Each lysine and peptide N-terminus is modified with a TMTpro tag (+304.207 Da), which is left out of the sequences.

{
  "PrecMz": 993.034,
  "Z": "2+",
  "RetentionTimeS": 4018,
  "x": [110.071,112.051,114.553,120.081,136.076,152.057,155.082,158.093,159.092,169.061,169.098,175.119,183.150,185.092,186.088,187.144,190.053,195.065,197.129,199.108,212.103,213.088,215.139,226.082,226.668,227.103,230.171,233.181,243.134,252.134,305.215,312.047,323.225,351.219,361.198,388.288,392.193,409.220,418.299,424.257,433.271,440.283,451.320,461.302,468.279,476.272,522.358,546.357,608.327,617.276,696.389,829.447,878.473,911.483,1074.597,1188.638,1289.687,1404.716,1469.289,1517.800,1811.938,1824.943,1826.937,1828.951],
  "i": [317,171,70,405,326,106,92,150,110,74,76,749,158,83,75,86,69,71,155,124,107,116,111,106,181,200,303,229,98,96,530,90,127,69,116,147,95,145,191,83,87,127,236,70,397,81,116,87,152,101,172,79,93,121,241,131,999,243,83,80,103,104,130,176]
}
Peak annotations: 136.076 immonium Y; 158.093 y1-NH3; 175.119 y1; 305.215 intact tag; 392.193 y3-NH3; 409.220 y3; 424.257 PVGGL internal; 440.283 a1; 468.279 b1; 696.389 b3; 878.473 y8; 911.483 b5; 1074.597 y10; 1188.638 y11; 1289.687 y12; 1404.716 y13; 1517.800 y14
Best candidate: YLN[Deamidated]TNPVGGLLEYAR - 99%
PTMs: deamidation on N3 | Molecular formula: C84[13C]7H142N20[15N]2O27 | Matched intensity: 43% | Backbone bonds with an ion: 8 of 14 | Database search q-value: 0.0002 | From protein: Double-stranded RNA-specific adenosine deaminase (ADAR, P55265) | Order not shown by the fragments: P6-V7, G8-E12, Y13-A14

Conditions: Species: Homo sapiens. Sample conditions: strain: LNCaP; material: nuclear lysate. For digestion, trypsin was used. Note that the data were acquired on Orbitrap Exploris 480 with HCD fragmentation.